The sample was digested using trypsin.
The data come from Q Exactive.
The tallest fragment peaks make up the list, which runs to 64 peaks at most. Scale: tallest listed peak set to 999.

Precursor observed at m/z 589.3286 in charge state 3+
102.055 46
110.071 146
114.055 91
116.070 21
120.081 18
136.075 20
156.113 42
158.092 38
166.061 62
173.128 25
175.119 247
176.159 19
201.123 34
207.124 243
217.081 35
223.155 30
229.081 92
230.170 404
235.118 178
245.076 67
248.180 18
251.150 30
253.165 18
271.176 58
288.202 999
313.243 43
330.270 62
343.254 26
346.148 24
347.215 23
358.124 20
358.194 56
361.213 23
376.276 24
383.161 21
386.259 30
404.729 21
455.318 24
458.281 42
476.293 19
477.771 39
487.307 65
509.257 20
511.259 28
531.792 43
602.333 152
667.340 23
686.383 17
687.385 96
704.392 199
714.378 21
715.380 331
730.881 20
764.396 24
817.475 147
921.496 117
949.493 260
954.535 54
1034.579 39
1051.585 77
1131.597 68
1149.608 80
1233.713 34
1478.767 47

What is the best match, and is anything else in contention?
(+42.01)-ADEK(+229.16)PHLSLTDIR [confident]

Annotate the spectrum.
  102.055 immonium E
  110.071 immonium H
  114.055 b1
  158.092 y1-NH3
  173.128 int. LS-CO
  175.119 y1
  201.123 int. LS
  207.124 int. PH-CO
  217.081 int. TD
  223.155 int. HL-CO
  229.081 b2
  230.170 intact tag
  235.118 int. PH
  245.076 int. DE
  251.150 int. HL
  271.176 y2-NH3
  288.202 y2
  358.124 b3
  358.194 b4(2+)
  455.318 int. K(+229.16)P
  477.771 y8(2+)
  487.307 int. EK(+229.16)
  531.792 b7(2+)
  602.333 int. DEK(+229.16)
  686.383 y6-H2O
  687.385 a4
  704.392 y6
  715.380 b4
  730.881 b11-H2O(2+)
  817.475 y7
  921.496 a6
  949.493 b6
  954.535 y8
  1051.585 y9
  1131.597 b8-H2O
  1149.608 b8
  1478.767 b11

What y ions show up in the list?
y1, y2, y6, y7, y8 and y9.

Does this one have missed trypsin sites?
Count: 0.

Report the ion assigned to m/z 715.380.
The peak at m/z 715.380 is the ion b4, which here means the first 4 residues (ADEK), charge 1+.

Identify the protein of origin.
SOSS complex subunit B2 (NEMVEDRAFT_v1g158987, A7RI64), residues 2 to 14.